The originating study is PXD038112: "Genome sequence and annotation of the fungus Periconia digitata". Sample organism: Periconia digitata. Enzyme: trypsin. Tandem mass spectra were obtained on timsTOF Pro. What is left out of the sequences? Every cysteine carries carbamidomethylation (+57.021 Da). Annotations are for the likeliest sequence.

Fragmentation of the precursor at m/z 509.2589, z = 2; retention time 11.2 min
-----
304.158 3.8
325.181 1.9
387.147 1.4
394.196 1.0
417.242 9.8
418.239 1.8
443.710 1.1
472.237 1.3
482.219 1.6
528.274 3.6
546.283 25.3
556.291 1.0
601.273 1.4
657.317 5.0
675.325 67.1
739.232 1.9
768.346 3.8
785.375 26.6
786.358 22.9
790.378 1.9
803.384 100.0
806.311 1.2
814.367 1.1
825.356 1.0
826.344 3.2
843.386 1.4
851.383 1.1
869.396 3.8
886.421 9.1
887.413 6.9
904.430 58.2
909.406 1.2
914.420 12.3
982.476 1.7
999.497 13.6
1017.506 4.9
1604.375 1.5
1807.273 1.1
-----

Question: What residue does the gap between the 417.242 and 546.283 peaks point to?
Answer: gap=129.041; residue=glutamate (E); residue mass=129.043

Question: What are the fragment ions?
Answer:
304.158	y2
417.242	y3
546.283	y4
675.325	y5
803.384	y6
904.430	y7
472.237	b4
601.273	b5
528.274	y4-H2O
657.317	y5-H2O
785.375	y6-H2O
786.358	y6-NH3
886.421	y7-H2O
443.710	y7-H2O^2+
325.181	b3-H2O
1017.506	parent
387.147	int QEE

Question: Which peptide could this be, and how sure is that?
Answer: LTQEEIER
Certainty: secure, 99%